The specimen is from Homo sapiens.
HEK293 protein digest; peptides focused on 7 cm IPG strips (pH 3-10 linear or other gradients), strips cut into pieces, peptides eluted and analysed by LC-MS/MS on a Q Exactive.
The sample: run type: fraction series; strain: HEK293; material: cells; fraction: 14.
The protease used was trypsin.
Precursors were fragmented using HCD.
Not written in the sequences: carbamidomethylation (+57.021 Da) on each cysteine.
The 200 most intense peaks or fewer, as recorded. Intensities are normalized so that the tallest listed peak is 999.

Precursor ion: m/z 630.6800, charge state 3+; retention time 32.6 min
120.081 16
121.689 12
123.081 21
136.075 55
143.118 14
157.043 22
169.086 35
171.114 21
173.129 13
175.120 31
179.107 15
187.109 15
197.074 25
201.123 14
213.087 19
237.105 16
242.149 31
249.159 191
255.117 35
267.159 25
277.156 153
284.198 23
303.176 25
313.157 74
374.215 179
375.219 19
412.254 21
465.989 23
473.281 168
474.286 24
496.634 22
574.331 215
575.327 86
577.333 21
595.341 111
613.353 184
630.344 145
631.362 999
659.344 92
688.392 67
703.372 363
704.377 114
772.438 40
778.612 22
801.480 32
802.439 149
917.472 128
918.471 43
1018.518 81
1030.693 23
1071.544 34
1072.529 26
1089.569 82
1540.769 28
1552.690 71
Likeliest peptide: LYIGLAGLATDVQ[Deamidated]TVAQR (prob. 0.99)
Modifications: deamidation on Q13
Elemental formula: C84H140N22O27
Protein match: Proteasome subunit beta type-3 (PSMB3, P49720)
Protein's organism: Homo sapiens
Order not fixed by the main ion series: L1-Y2, I3-G7
What each peak is: 136.075 -> imm(Y), 143.118 -> IG-CO internal, 171.114 -> IG internal, 173.129 -> TV-CO internal, 175.120 -> y1+, 201.123 -> TV internal, 242.149 -> GLA internal, 249.159 -> a2+, 277.156 -> b2+, 284.198 -> IGL internal, 303.176 -> y2+, 374.215 -> y3+, 375.219 -> y3+ iso1, 473.281 -> y4+, 474.286 -> y4+ iso1, 574.331 -> y5+, 688.392 -> b7+, 703.372 -> y6+, 704.377 -> y6+ iso1, 801.480 -> b8+, 802.439 -> y7+, 917.472 -> y8+, 918.471 -> y8+ iso1, 1018.518 -> y9+, 1071.544 -> y10-H2O+, 1072.529 -> y10-NH3+, 1089.569 -> y10+